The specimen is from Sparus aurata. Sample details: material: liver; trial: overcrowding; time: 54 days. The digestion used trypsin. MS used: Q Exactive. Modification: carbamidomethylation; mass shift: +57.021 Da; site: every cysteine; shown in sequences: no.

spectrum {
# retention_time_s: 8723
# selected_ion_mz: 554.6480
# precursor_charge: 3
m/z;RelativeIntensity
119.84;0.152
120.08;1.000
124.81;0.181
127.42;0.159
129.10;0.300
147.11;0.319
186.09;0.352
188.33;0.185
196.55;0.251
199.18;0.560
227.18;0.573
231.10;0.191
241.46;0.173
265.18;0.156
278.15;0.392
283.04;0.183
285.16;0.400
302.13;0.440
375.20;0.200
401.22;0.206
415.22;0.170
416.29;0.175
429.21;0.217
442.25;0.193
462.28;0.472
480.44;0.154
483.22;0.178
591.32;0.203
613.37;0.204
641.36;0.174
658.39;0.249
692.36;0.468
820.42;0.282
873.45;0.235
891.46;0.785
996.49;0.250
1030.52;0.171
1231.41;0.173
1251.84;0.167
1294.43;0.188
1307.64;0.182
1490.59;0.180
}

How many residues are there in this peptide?
Number of residues: 15.

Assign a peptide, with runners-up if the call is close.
{"ILVANFLAQTEALMK": 0.99}

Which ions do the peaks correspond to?
ion	m/z
y(1)	147.11
y(2)	278.15
y(4)	462.28
y(5)	591.32
y(6)	692.36
y(7)	820.42
y(8)	891.46
b(2)	227.18
b(6)	658.39
y(1)-H2O	129.10
y(8)-H2O	873.45
b(6)-NH3	641.36
a(2)	199.18
AN internal	186.09
TE internal	231.10
VAN internal	285.16
TEA internal	302.13
NFL internal	375.20
TEAL internal	415.22
F immonium	120.08

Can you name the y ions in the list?
y1, y2, y4, y5, y6, y7 and y8.

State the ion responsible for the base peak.
Identity of m/z 120.08: F immonium - the immonium ion of phenylalanine.

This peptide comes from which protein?
Glucose-6-phosphate isomerase (GPI, A0A671TJT3), residues 436 to 450.